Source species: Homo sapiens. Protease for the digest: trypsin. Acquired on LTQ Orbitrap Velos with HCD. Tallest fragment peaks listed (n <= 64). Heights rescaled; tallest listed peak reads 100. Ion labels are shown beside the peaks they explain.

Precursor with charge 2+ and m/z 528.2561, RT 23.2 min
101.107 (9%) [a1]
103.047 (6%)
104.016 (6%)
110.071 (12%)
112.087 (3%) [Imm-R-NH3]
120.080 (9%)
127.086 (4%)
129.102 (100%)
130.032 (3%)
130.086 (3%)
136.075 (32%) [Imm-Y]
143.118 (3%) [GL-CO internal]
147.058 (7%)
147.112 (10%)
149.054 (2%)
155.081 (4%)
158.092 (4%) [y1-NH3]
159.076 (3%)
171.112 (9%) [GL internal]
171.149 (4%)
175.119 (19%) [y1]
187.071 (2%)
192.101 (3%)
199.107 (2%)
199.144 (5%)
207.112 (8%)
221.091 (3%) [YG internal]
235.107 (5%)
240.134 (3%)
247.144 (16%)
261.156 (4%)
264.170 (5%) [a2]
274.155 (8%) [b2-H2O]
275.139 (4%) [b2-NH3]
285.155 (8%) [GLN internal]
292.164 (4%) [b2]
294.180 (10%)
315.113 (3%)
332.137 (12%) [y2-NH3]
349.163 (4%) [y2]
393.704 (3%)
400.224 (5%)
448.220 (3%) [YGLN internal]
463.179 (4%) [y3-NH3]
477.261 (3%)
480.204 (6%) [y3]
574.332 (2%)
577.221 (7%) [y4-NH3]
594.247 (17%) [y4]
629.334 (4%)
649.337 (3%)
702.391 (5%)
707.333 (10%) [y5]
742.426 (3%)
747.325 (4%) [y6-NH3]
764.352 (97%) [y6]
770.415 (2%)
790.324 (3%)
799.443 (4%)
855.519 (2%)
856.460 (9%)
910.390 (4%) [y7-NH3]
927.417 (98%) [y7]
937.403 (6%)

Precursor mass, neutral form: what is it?
Neutral mass: 1054.498 Da; formula: (m/z − 1.00728) × 2.

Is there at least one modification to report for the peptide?
Yes, report propionamide on C7.

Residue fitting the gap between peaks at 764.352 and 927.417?
The peaks are 163.065 apart, matching tyrosine (Y) with residue mass 163.063.

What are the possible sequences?
KYGLNMC[+71.0371]R
Posterior probability: 90%
Next best: nothing close

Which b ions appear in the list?
b2.